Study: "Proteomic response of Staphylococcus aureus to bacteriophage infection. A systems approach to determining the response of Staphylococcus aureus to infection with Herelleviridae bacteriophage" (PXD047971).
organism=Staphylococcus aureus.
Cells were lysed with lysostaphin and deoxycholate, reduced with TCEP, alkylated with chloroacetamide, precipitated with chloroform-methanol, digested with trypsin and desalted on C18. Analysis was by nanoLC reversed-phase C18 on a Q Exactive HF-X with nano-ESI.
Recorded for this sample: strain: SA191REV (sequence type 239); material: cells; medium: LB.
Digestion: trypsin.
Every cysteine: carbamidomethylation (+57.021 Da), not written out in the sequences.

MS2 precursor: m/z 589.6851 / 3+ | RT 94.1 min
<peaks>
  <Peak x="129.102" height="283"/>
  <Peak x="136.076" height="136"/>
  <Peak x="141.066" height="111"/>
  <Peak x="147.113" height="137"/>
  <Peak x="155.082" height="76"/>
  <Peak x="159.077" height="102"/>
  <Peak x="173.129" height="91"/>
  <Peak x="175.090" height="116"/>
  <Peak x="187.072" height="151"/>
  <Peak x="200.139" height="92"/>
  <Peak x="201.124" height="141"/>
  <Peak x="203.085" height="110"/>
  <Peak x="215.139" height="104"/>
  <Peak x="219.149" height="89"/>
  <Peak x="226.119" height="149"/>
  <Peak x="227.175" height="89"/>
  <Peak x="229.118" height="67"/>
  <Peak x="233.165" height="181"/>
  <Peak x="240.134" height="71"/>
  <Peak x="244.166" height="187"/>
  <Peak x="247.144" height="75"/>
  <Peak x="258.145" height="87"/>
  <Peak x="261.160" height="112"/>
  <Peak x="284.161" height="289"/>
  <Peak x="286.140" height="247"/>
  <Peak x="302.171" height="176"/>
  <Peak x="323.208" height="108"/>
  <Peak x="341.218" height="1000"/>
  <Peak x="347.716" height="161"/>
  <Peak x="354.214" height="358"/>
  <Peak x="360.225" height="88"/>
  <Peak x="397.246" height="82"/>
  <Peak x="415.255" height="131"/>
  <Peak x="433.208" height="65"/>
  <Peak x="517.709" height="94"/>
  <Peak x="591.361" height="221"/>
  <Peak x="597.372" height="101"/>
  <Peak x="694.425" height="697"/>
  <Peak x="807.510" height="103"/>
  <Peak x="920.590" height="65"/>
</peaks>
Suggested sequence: ADVFISTILIPGAKPPK (almost certain, 99%)
Chemical formula: C84H139N19O22
Precursor error: -0.4 ppm
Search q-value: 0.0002
Protein: Alanine dehydrogenase 1 (ald1, P63478)
Residues: 233-249
Organism: Staphylococcus aureus
Observed mass: 1766.033 Da
Order not shown by the fragments: A1-D2, I5-I8, G12-K14
Marked peaks: [(129.102, "y1-H2O"), (147.113, "y1"), (155.082, "int. PG"), (159.077, "a2"), (173.129, "int. IS-CO"), (187.072, "b2"), (200.139, "int. AK"), (201.124, "int. IS"), (215.139, "int. TI"), (219.149, "int. VF-CO"), (226.119, "int. PGA"), (227.175, "int. IL"), (233.165, "int. FI-CO"), (244.166, "y2"), (247.144, "int. VF"), (258.145, "a3"), (261.160, "int. FI"), (284.161, "int. IST-H2O"), (286.140, "b3"), (302.171, "int. IST"), (323.208, "y3-H2O"), (341.218, "y3"), (347.716, "y7²⁺"), (354.214, "int. PGAK"), (360.225, "int. VFI"), (415.255, "int. ISTI"), (433.208, "b4"), (597.372, "y6"), (694.425, "y7"), (807.510, "y8"), (920.590, "y9")]